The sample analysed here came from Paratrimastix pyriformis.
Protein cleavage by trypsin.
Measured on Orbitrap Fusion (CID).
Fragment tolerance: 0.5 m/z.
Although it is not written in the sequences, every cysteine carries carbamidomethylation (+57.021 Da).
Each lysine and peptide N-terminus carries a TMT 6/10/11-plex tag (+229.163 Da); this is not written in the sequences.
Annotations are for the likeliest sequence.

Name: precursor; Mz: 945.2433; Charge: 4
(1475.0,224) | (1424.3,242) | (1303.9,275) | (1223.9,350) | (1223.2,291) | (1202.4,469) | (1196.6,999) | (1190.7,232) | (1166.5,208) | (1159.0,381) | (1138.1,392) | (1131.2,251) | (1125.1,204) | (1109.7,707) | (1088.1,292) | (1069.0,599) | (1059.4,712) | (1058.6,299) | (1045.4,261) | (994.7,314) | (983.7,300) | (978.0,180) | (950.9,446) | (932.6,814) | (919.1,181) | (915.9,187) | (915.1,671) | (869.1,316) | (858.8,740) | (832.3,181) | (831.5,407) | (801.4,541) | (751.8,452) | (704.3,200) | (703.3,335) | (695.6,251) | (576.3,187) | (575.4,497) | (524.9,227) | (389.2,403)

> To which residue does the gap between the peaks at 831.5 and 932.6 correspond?
The observed gap, 101.1, agrees with the residue mass of threonine (T), 101.0.

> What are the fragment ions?
389.2 y3
575.4 y5
703.3 y6
831.5 y7
932.6 y8
1045.4 y9
524.9 b5 2+
751.8 b10 2+
801.4 b11 2+
858.8 b12 2+
915.1 b13 2+
950.9 b14 2+
1058.6 b16 2+
1166.5 b19 2+
1223.2 b20 2+
576.3 y5 M+1
704.3 y6 M+1
832.3 y7 M+1

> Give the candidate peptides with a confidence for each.
  VQSM[+15.9949]KPGSVIVDLASETGGNCQLTQQGETIR: 98%

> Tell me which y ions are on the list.
y3, y5, y6, y7, y8 and y9.